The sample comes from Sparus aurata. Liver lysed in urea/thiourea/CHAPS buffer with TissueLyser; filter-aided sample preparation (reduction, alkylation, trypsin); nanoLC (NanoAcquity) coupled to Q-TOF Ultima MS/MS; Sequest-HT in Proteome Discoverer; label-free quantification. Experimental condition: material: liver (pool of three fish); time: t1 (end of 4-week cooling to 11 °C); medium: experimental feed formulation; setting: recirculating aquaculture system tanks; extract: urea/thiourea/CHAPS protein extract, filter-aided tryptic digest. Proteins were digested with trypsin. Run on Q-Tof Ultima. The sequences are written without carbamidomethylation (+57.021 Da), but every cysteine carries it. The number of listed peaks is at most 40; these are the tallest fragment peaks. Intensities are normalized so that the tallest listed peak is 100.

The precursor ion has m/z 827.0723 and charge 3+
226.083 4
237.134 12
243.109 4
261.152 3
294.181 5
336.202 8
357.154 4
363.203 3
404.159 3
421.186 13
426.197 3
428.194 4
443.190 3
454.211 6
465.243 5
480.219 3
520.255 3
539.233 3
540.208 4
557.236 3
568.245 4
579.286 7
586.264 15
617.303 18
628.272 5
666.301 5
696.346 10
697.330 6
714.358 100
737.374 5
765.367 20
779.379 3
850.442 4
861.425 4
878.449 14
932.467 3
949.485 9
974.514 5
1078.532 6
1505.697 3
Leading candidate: VHVENWIAENQNAFLPPVCNK (confidence 0.99)
Mods: only the fixed ones
Molecular formula: C111H167N31O32S
Precursor neutral mass: 2478.195 Da
Assigned peaks: 261.152 (y2 +NK); 421.186 (y3 +C); 520.255 (y4 +V); 617.303 (y5 +P); 714.358 (y6 +P); 974.514 (y8 +FL); 237.134 (b2 +VH); 336.202 (b3 +V); 465.243 (b4 +E); 579.286 (b5 +N); 765.367 (b6 +W); 878.449 (b7 +I); 949.485 (b8 +A); 1078.532 (b9 +E); 1505.697 (b13); 404.159 (y3-NH3); 697.330 (y6-NH3); 861.425 (b7-NH3); 932.467 (b8-NH3); 737.374 (a6); 850.442 (a7); 243.109 (internal NQ); 294.181 (internal PPV); 357.154 (internal NQN); 428.194 (internal NQNA); 443.190 (internal AENQ); 454.211 (internal PPVC); 480.219 (internal HVEN); 568.245 (internal PPVCN)